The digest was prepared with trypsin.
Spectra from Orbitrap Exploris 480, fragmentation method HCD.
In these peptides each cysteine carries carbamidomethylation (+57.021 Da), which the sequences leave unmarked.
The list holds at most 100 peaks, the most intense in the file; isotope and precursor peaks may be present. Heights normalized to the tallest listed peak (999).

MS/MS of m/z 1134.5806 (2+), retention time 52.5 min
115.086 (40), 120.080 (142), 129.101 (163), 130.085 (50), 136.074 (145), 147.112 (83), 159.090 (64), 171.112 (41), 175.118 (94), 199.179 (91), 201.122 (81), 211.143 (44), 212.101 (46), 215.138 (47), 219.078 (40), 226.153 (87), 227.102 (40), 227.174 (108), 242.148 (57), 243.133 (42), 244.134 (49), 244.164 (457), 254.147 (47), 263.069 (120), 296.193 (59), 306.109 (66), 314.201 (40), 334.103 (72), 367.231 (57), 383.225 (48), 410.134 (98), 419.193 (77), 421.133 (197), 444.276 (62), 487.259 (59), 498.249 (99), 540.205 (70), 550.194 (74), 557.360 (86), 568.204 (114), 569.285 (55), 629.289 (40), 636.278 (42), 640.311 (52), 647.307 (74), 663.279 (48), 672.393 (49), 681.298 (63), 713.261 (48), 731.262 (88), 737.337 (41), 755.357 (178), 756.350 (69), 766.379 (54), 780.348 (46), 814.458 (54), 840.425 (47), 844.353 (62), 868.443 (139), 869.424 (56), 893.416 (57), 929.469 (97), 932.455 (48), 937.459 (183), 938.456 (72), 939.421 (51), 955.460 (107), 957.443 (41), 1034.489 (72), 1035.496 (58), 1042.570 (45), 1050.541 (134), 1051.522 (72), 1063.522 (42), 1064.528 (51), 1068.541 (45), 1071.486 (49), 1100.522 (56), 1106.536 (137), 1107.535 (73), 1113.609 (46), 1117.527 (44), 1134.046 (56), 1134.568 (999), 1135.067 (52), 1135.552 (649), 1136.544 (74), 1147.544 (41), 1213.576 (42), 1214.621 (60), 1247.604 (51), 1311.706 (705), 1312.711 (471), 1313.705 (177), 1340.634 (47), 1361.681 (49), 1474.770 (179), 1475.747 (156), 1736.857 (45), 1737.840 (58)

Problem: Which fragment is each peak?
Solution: 120.080 [immonium F]; 129.101 [y1-H2O]; 130.085 [y1-NH3]; 136.074 [immonium Y]; 147.112 [y1]; 199.179 [a2]; 226.153 [y2-H2O]; 227.174 [b2]; 244.164 [y2]; 296.193 [b3-H2O]; 306.109 [internal SAM[Oxidation]]; 314.201 [b3]; 334.103 [internal AM[Oxidation]D]; 367.231 [b4-H2O]; 383.225 [internal PTAL]; 410.134 [internal M[Oxidation]DF]; 419.193 [internal ISAM[Oxidation]]; 421.133 [internal SAM[Oxidation]D]; 444.276 [y4]; 498.249 [internal PTALD]; 557.360 [y5]; 569.285 [internal PTALDA]; 629.289 [b6-H2O]; 647.307 [b6]; 672.393 [y6]; 814.458 [y8]; 939.421 [b8-H2O]; 957.443 [b8]; 1042.570 [y10]; 1113.609 [y11]; 1134.568 [precursor 2+]; 1135.067 [precursor 2+ 13C]; 1311.706 [y13]; 1312.711 [y13 13C]; 1313.705 [y13 13C2]; 1474.770 [y14]; 1736.857 [y16]

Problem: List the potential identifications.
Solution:
1. LISAM[Oxidation]DFYPTALDAADISIPK - 0.99

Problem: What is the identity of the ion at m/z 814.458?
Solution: m/z 814.458: y8, the last 8 residues (AADISIPK), charge 1+.

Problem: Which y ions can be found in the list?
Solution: y1, y2, y4, y5, y6, y8, y10, y11, y13, y14 and y16.

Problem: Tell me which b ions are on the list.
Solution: b2, b3, b6 and b8.